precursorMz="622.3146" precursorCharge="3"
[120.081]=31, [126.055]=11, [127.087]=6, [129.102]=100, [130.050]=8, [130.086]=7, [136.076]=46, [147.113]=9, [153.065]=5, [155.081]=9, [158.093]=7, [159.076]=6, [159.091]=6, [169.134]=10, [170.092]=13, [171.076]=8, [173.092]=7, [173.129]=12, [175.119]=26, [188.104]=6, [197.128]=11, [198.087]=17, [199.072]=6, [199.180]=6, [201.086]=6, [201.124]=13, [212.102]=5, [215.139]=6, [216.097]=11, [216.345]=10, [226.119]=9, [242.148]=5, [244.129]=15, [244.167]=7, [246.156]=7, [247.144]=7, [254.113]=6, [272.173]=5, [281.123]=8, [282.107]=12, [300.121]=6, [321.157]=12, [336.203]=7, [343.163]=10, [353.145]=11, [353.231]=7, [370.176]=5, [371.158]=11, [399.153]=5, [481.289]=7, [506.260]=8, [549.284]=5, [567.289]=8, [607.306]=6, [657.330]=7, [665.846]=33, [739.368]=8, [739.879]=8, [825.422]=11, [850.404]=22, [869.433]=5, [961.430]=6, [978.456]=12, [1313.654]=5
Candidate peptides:
- QSTAFPVRQPGESAAYR - 90%
Modifications: none | Mass error: -0.4 ppm | Observed mass: 1863.922 Da | Residues whose order the peaks leave open: Q1-S2, T3-F5, P6-R8, P10-E12, S13-Y16
Peak assignments: 120.081 -> Imm-F | 127.087 -> internal PG-CO | 136.076 -> Imm-Y | 155.081 -> internal PG | 158.093 -> y1-NH3 | 159.076 -> internal SA | 169.134 -> internal PV-CO | 173.092 -> internal TA | 175.119 -> y1 | 188.104 -> a2 | 197.128 -> internal PV | 198.087 -> b2-H2O | 199.072 -> b2-NH3 | 216.097 -> b2 | 226.119 -> internal QP | 300.121 -> b3-NH3 | 321.157 -> y2-NH3 | 353.231 -> internal PVR | 370.176 -> b4-H2O | 371.158 -> b4-NH3 | 481.289 -> internal PVRQ | 549.284 -> y5-H2O | 567.289 -> y5 | 657.330 -> y12-NH3^2+ | 665.846 -> y12^2+ | 825.422 -> y15^2+ | 850.404 -> y8 | 961.430 -> y9-NH3 | 978.456 -> y9 | 1313.654 -> y12-NH3

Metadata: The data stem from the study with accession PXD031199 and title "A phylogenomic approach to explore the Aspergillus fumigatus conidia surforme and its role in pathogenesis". Recorded for this sample: material: conidial surface peptides (trypsin shaving); medium: potato dextrose agar. Digestion protease: trypsin. Instrument | Q Exactive HF.